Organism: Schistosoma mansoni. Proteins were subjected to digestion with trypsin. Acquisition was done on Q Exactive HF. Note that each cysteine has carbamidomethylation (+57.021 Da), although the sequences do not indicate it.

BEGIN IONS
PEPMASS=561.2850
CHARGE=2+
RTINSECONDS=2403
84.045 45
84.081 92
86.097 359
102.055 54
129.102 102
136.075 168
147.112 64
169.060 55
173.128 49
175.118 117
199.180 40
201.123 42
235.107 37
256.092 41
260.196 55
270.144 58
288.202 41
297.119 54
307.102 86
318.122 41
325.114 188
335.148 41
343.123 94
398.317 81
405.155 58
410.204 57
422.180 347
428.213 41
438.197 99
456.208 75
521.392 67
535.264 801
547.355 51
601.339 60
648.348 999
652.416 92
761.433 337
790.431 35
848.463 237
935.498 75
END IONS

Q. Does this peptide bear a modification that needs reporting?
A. Nope.

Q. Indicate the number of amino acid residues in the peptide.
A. It contains 10 residues.

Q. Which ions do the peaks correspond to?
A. 175.118: y1; 335.148: y2; 422.180: y3; 535.264: y4; 648.348: y5; 761.433: y6; 848.463: y7; 935.498: y8; 318.122: y2-NH3; 405.155: y3-NH3; 169.060: b2-H2O; 256.092: b3-H2O; 343.123: b4-H2O; 456.208: b5-H2O; 102.055: a1; 173.128: int(SL-CO); 201.123: int(SL); 84.045: imm(E-H2O); 86.097: imm(L/I)

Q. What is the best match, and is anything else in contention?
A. EGSSLILSCR
P(correct): 0.99
Alternative assignments: none close

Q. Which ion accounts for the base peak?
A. At m/z 648.348: y5, corresponding to the last 5 residues (ILSCR), charge 1+.